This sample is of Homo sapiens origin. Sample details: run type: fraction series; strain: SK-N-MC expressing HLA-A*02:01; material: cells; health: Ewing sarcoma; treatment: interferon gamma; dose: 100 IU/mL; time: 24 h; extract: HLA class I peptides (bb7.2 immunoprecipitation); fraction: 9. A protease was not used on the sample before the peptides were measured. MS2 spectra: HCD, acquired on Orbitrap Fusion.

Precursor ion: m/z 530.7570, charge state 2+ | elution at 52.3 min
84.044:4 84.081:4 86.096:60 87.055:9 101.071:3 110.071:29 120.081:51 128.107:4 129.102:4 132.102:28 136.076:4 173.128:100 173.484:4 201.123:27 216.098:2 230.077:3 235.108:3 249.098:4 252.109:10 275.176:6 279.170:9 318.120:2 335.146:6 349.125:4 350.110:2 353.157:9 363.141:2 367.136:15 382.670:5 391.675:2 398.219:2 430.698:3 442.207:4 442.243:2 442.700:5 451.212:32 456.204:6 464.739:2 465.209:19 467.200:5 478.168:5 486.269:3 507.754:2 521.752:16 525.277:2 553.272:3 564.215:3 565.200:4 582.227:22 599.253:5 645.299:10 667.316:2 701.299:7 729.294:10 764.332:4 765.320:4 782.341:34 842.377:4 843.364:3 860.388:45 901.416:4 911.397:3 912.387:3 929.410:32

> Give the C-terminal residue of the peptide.
Residue: leucine or isoleucine (L/I).

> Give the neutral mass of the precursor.
Result 1059.499 Da; calc: (m/z − 1.00728) × 2.

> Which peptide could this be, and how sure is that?
1. SLSQHNDFL (confident)

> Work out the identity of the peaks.
a2 at 173.128; L/I immonium at 86.096; F immonium at 120.081; y7 at 860.388; b7 at 782.341; b8 at 929.410; H immonium at 110.071; y1 at 132.102; b2 at 201.123; b8++ at 465.209; p-H2O++ at 521.752; int. HND at 367.136; int. HN at 252.109; y5 at 645.299; y2 at 279.170; N immonium at 87.055; int. SQH at 353.157; int. SQH-H2O at 335.146; b8-H2O++ at 456.204; b7-H2O++ at 382.670; int. SQHN at 467.200; y7-H2O at 842.377; b7-NH3 at 765.320; a8 at 901.416; Q-NH3 immonium at 84.044; b7-H2O at 764.332; y7++ at 430.698; b8-H2O at 911.397; b8-NH3 at 912.387; y7-NH3 at 843.364; int. ND at 230.077; b5 at 553.272; Q immonium at 101.071; b7++ at 391.675; int. SQ at 216.098; a5 at 525.277; b6 at 667.316

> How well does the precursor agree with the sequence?
Taking 530.7565 as the calculated m/z, the error equals +0.9 ppm.

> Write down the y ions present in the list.
y1, y2, y5 and y7.

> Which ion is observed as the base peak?
You are looking at a2 at m/z 173.128, which corresponds to the first 2 residues (SL), charge 1+, minus CO.